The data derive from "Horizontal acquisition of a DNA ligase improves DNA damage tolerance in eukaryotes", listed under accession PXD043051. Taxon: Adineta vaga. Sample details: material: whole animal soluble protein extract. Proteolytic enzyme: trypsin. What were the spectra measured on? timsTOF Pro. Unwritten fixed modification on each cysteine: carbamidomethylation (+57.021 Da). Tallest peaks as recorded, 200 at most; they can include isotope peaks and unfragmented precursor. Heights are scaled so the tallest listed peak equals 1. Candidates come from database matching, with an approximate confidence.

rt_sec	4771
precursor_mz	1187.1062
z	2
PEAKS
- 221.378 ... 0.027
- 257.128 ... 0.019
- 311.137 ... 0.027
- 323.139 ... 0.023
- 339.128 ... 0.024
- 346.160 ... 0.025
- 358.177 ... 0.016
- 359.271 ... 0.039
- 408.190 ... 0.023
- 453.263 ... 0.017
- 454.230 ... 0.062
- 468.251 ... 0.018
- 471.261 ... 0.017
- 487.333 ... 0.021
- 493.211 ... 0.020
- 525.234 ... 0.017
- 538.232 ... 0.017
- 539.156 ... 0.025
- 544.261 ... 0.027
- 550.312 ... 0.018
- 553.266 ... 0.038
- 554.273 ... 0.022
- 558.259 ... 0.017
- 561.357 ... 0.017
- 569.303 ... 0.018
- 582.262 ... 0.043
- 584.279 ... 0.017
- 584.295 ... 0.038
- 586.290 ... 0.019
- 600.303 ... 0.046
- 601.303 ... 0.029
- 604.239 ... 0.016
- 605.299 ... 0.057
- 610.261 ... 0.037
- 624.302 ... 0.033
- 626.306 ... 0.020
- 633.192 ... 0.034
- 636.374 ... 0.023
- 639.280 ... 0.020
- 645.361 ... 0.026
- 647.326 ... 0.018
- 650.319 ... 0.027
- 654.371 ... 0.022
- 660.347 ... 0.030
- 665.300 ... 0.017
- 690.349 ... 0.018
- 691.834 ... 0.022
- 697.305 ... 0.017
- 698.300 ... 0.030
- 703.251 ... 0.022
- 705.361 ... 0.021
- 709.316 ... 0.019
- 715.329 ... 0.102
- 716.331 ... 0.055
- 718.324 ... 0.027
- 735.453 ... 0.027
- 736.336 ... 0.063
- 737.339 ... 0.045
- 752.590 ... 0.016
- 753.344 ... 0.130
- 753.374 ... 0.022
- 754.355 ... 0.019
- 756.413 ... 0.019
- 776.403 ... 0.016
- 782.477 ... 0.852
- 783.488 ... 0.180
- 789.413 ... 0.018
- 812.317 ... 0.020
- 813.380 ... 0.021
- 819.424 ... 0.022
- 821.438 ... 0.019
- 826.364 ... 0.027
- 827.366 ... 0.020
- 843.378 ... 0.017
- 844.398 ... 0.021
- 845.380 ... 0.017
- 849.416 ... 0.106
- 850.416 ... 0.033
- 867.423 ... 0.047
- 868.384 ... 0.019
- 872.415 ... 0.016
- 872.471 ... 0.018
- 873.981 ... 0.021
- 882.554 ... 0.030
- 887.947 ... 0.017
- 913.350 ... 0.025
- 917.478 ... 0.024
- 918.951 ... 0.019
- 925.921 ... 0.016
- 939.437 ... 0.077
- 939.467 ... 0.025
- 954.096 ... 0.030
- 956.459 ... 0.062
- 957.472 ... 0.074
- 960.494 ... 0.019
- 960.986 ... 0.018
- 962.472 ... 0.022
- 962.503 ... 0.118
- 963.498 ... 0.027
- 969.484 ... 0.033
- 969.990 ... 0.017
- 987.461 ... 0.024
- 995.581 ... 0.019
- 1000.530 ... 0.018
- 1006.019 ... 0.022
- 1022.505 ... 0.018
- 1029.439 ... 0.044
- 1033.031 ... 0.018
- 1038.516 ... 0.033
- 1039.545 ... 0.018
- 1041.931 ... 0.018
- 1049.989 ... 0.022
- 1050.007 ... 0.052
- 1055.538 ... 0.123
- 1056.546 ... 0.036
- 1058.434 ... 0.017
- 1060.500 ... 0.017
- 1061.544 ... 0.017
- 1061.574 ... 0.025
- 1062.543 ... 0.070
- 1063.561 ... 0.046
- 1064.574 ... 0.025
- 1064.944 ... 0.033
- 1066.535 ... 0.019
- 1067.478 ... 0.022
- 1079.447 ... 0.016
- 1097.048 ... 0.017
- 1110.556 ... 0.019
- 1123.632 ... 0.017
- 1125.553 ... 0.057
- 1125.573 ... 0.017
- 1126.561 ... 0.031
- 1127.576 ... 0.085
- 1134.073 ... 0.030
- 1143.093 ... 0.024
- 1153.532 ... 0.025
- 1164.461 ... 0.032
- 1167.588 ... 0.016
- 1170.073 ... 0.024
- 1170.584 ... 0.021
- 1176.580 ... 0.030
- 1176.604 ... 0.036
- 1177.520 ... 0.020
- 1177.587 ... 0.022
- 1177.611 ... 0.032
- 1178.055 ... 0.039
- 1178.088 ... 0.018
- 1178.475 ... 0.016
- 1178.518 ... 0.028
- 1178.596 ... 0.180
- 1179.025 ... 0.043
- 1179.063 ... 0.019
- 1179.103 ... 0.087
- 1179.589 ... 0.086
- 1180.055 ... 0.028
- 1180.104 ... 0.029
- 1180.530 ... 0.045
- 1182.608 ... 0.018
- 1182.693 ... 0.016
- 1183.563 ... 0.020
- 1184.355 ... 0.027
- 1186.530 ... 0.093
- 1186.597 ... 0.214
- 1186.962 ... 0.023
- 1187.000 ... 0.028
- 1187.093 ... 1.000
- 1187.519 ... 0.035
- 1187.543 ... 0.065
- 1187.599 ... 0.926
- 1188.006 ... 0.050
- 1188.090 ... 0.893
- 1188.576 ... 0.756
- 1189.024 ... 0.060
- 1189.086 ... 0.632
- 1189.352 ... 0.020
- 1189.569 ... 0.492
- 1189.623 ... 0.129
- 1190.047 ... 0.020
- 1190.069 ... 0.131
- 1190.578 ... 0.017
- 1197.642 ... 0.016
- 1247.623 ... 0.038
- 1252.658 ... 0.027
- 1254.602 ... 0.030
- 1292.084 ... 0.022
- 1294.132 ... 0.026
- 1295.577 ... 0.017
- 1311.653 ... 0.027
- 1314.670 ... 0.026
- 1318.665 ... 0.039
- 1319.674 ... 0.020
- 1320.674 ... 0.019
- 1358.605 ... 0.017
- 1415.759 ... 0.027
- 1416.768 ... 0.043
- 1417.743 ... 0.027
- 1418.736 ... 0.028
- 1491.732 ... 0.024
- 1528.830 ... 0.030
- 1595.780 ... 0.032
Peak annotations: none made
Peptide: unknown
Measured neutral mass: 2372.198 Da